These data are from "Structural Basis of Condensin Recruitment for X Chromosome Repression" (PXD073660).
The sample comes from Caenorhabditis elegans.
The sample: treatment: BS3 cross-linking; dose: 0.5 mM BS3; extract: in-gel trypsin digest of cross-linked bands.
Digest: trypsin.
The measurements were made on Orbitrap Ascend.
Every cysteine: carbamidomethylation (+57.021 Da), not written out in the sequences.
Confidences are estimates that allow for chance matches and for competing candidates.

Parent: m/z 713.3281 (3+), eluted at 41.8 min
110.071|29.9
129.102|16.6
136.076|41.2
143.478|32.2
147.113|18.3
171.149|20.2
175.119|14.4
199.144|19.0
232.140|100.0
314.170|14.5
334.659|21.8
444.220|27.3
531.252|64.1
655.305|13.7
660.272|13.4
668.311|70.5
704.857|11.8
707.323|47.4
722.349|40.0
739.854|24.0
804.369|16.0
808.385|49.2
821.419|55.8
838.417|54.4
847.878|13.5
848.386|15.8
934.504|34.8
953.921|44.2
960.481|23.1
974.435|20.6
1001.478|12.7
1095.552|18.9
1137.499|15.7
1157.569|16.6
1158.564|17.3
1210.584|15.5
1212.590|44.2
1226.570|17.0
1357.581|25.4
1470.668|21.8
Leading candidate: SSNSFHSLNYYGIHSPDGR
Estimated confidence: 99%
Next best: n/a
Formula: C93H132N28O31
Calculated mass: 2136.9613 Da
Matched intensity: 65%
Protein: Condensin complex subunit dpy-26 (dpy-26, G5EGE9)
Taxon: Caenorhabditis elegans
Observed mass: 2136.962 Da
Peak labels:
175.119 y(1)
232.140 y(2)
444.220 y(4)
531.252 y(5)
668.311 y(6)
334.659 y(6)(2+)
838.417 y(8)
1001.478 y(9)
739.854 y(13)(2+)
808.385 y(14)(2+)
655.305 y(17)(3+)
660.272 b(6)
974.435 b(9)
1137.499 b(10)
1357.581 b(12)
1470.668 b(13)
804.369 b(14)(2+)
847.878 b(15)(2+)
953.921 b(17)(2+)
707.323 prec-H2O(3+)
110.071 imm(H)
136.076 imm(Y)
848.386 b(15)(2+) M+1